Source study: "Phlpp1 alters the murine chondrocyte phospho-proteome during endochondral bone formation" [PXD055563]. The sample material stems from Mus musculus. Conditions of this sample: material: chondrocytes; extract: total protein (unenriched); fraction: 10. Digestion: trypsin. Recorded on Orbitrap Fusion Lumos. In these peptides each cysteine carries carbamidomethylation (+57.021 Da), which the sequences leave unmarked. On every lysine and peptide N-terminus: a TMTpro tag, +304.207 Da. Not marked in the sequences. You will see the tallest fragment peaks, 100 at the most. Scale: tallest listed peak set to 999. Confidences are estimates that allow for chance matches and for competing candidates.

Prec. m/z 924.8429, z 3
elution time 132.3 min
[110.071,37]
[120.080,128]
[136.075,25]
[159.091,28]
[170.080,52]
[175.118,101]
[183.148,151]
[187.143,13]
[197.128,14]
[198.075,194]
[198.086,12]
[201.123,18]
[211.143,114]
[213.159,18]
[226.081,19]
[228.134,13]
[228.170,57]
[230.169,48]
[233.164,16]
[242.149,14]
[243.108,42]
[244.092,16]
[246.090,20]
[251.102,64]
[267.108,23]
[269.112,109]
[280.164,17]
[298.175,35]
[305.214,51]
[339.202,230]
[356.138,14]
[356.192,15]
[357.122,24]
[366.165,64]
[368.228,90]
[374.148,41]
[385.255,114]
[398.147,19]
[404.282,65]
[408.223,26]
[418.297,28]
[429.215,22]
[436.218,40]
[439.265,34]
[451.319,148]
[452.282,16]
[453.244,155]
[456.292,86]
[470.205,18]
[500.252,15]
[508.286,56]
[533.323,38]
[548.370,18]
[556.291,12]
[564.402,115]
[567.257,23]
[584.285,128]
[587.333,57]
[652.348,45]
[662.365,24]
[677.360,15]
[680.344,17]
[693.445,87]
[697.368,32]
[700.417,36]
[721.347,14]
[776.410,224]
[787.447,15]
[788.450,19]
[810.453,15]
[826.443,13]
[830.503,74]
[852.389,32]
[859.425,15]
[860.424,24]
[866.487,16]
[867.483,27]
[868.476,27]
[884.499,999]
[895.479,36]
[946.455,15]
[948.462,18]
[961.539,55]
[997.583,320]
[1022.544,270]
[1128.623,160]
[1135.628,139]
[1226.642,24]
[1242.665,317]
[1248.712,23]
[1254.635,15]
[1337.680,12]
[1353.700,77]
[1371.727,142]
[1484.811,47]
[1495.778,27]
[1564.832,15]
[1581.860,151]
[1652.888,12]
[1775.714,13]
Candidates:
1. VEENFVILFSDLTMHELK, probability 99%
PTMs: only the fixed ones | Chemical formula: C115[13C]14H204N24[15N]4O36S | Calculated mass: 2771.5065 Da | Precursor mass error: +0.1 ppm | Explained intensity: 22% | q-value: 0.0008 | Residues whose order the peaks leave open: F5-V6, F9-T13
Assignments: imm(H) at 110.07, imm(F) at 120.08, intact tag at 305.21, int. MHE at 398.15, b1 at 404.28, y1 at 451.32, b2 at 533.32, y2 at 564.40, b3 at 662.37, y3 at 693.45, b4 at 776.41, y4 at 830.50, y5 at 961.54, b6 at 1022.54, b7 at 1135.63, b8 at 1248.71